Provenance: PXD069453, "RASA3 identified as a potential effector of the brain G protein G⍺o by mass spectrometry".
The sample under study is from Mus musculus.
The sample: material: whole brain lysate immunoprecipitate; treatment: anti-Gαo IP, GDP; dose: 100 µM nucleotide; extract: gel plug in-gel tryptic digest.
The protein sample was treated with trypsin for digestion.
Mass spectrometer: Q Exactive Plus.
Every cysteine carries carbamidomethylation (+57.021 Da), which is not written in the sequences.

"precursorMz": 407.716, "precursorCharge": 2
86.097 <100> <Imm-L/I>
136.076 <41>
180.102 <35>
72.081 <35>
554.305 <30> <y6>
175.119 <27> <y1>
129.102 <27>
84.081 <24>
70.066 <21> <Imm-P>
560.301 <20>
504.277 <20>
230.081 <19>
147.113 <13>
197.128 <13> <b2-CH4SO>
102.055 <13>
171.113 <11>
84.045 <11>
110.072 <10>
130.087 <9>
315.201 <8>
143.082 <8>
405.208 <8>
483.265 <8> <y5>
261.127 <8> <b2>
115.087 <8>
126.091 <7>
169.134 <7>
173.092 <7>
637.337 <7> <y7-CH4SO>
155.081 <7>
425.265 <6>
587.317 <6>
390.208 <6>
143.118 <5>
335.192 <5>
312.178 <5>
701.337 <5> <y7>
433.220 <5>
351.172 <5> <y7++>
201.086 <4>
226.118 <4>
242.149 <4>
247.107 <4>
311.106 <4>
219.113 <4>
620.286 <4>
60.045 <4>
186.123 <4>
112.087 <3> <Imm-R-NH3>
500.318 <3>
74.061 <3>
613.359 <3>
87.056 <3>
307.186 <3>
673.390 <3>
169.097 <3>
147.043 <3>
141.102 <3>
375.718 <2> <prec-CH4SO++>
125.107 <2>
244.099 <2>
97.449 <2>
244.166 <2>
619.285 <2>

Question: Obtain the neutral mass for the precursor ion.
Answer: A neutral mass of 813.417 Da follows from (m/z − 1.00728) × 2.

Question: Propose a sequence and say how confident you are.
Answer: IM(+15.99)APPGGR
Reliability: fairly confident, 95%
Probably co-isolated: RFEEGVGKPAK (3+, m/z 406.56): y1 147.113, y3 315.201, b3 433.220, y5 500.318, b5 619.285